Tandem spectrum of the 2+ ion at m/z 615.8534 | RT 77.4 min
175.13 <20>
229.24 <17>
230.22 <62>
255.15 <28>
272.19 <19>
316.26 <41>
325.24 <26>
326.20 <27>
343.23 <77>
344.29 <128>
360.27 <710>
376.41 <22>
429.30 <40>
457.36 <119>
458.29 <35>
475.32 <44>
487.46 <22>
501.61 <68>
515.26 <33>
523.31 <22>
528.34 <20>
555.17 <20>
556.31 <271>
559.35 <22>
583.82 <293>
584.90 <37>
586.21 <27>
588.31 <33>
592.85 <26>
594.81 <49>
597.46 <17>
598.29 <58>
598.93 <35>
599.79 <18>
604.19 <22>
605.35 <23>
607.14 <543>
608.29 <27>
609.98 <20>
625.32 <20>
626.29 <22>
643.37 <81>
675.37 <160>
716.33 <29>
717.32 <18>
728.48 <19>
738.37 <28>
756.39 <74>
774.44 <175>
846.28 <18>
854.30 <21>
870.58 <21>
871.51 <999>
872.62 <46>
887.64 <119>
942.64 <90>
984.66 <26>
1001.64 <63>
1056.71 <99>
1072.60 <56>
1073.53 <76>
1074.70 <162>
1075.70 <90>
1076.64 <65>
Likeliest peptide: (+229.16)-NLVSLDANR
Reliability: 0.99
Molecular formula: C49[13C]4H92N15[15N]O17 | Calculated mass: 1229.6931 Da | Precursor error: -0.7 ppm | Matched intensity: 67% | Cleavages seen: 8 of 8 | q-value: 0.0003 | From protein: Protein HGH1 homolog (PAPYR_6532, A0ABQ8UF01) | Neutral mass: 1229.692 Da
Labelled peaks:
* 871.51 = b_6
* 360.27 = y_3
* 607.14 = p-H2O++
* 556.31 = b_3
* 774.44 = y_7
* 675.37 = y_6
* 344.29 = b_1
* 887.64 = y_8
* 457.36 = b_2
* 1056.71 = b_8
* 942.64 = b_7
* 643.37 = b_4
* 343.23 = y_3-NH3
* 872.62 = b_6 isotope
* 475.32 = y_4
* 316.26 = a_1
* 429.30 = a_2
* 588.31 = y_5
* 870.58 = y_8-NH3
* 175.13 = y_1
* 272.19 = y_2-NH3

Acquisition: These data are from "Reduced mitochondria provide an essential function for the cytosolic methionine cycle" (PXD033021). The sample originates from Paratrimastix pyriformis. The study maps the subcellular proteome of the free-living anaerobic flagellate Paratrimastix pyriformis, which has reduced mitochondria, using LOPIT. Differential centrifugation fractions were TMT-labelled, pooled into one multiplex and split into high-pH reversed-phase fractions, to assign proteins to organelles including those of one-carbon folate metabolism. Digestion protease: trypsin. The instrument in this experiment was Orbitrap Fusion; ions were fragmented by CID. Low-resolution MS/MS; allow 0.5 m/z on fragment masses.